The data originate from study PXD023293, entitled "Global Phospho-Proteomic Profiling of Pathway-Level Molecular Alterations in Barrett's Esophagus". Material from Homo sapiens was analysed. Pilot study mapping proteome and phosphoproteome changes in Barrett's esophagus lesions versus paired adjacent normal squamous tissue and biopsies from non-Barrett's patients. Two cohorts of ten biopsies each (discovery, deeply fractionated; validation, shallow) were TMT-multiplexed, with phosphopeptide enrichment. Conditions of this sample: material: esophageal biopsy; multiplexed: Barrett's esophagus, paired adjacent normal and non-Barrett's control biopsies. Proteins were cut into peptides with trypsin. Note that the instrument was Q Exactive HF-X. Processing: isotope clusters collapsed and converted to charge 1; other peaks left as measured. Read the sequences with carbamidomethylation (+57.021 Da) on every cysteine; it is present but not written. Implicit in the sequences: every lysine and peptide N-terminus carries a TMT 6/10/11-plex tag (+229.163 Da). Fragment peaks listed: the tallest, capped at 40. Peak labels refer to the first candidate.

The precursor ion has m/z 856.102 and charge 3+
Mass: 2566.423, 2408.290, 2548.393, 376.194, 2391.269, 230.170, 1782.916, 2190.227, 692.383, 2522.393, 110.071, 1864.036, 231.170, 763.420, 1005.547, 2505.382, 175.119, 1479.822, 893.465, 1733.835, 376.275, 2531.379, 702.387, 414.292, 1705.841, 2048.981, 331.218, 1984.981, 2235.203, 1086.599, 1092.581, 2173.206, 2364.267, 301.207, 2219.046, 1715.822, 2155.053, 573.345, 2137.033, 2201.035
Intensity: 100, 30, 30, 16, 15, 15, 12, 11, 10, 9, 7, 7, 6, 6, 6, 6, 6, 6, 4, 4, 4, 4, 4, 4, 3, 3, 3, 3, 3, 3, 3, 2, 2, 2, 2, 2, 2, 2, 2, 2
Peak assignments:
- cleaved tag, 230.170
- b14-CH4SO, 1782.916
- b4, 692.383
- imm. H, 110.071
- y2, 231.170
- b5, 763.420
- b7, 1005.547
- b13, 1733.835
- b2, 414.292
- a13, 1705.841
- b16, 2048.981
- b16-CH4SO, 1984.981
- b8, 1092.581
- b1, 301.207
- b18-H2O, 2219.046
- b13-H2O, 1715.822
First choice: ALYDAELSQM(+15.99)QTHISDTSVVL - very likely, 90%
PTMs: oxidation on M10 | Theoretical neutral mass: 2565.2835 Da | Explained intensity: 25% | Bonds covered: 9 of 20 | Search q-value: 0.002 | Observed mass: 2565.284 Da | Peptide ends: one end was not made by the enzyme